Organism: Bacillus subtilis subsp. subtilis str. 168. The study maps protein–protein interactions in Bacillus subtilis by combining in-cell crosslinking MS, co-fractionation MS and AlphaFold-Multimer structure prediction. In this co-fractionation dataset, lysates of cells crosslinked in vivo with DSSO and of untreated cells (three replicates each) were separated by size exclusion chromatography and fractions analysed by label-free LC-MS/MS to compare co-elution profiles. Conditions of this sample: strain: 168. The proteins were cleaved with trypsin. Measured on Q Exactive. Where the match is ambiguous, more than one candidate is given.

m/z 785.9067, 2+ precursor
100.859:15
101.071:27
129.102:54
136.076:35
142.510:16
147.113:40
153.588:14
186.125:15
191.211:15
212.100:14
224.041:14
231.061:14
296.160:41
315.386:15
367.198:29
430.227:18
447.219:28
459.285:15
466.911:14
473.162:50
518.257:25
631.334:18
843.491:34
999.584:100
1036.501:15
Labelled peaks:
m/z 147.113: y1 +K
m/z 447.219: y5
m/z 518.257: y6 +A
m/z 631.334: y7 +L
m/z 843.491: y9 +IV
m/z 999.584: y11 +GV
m/z 231.061: b2 +DD
m/z 473.162: b4 +QN
m/z 129.102: y1-H2O
m/z 101.071: immonium Q
Possible peptides:
1. DDQNVGVIVLAGAGDK	99%
PTMs: none | Elemental formula: C66H111N19O25 | Mass error: -0.6 ppm | Backbone bonds with an ion: 8 of 15 | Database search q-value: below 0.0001 | Organism: Bacillus subtilis | Residues whose order the peaks leave open: Q3-N4, G6-V7, I8-V9, G12-D15